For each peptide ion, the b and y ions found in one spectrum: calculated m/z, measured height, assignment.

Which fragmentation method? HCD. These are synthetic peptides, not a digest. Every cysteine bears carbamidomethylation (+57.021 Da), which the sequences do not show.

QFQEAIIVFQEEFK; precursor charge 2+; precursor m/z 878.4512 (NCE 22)
1039.546; 100 = y8 / 926.462; 77 = y7 / 827.393; 67 = y6 / 1152.630; 44 = y9 / 717.357; 33 = b6 / 1223.667; 28 = y10 / 1352.710; 23 = y11 / 604.273; 21 = b5
276.134; 19 = b2 / 680.325; 19 = y5 / 830.441; 19 = b7 / 1480.768; 19 = y12 / 929.509; 16 = b8 / 404.193; 14 = b3 / 533.235; 12 = b4 / 552.266; 12 = y4
814.422; 12 = y13++ / 740.888; 9 = y12++ / 294.181; 7 = y2 / 147.113; 5 = y1 / 423.224; 5 = y3 / 1076.578; 5 = b9 / 1204.636; 2 = b10

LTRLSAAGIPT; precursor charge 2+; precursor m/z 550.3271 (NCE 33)
770.452; 100 = b8 / 215.139; 86 = b2 / 713.430; 42 = b7 / 330.202; 18 = y3 / 642.393; 13 = b6 / 387.224; 6 = y4 / 571.356; 6 = b5 / 371.240; 4 = b3
493.785; 4 = y10++ / 885.515; 3 = y9 / 986.563; 3 = y10 / 357.219; 2 = b7++ / 385.730; 2 = b8++ / 458.261; 2 = y5 / 484.324; 2 = b4 / 217.118; 1 = y2

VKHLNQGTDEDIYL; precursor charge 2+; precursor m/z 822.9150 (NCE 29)
619.294; 100 = b11++ / 295.165; 50 = y2 / 1237.581; 35 = b11 / 675.836; 32 = b12++ / 1350.665; 32 = b12 / 757.368; 11 = b13++ / 497.259; 8 = b9++ / 478.314; 7 = b4
720.415; 7 = b6 / 561.781; 6 = b10++ / 228.171; 5 = b2 / 993.511; 5 = b9 / 592.357; 4 = b5 / 1122.554; 4 = b10 / 777.437; 3 = b7 / 878.484; 3 = b8
132.102; 2 = y1 / 365.230; 2 = b3 / 408.249; 1 = y3 / 1417.659; 1 = y12 / 1513.728; 1 = b13

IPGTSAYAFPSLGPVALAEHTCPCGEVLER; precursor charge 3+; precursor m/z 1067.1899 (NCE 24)
1146.559; 100 = y21++ / 1220.093; 38 = y22++ / 1255.612; 38 = y23++ / 908.451; 25 = b9 / 1337.144; 25 = y24++ / 997.975; 12 = y18++

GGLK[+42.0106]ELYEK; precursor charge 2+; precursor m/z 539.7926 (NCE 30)
851.451; 100 = y6 / 439.219; 49 = y3 / 228.134; 48 = b3 / 147.113; 43 = y1 / 552.303; 42 = y4 / 681.345; 41 = y5 / 276.155; 38 = y2 / 527.282; 18 = b5
640.366; 18 = b6 / 398.240; 15 = b4 / 803.430; 10 = b7 / 932.472; 9 = b8

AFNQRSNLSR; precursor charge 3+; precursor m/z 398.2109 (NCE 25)
487.760; 100 = y8++ / 561.294; 17 = y9++ / 430.738; 12 = y7++ / 219.113; 5 = b2 / 366.709; 3 = y6++ / 262.151; 2 = y2 / 175.119; 1 = y1 / 375.235; 1 = y3
576.310; 1 = y5

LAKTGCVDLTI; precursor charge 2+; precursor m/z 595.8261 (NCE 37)
233.150; 100 = y2 / 845.419; 92 = b8 / 132.102; 57 = y1 / 185.128; 28 = b2 / 631.323; 19 = b6 / 414.271; 17 = b4 / 730.392; 17 = b7 / 423.213; 14 = b8++
958.503; 11 = b9 / 313.223; 10 = b3 / 316.165; 8 = b6++ / 471.293; 7 = b5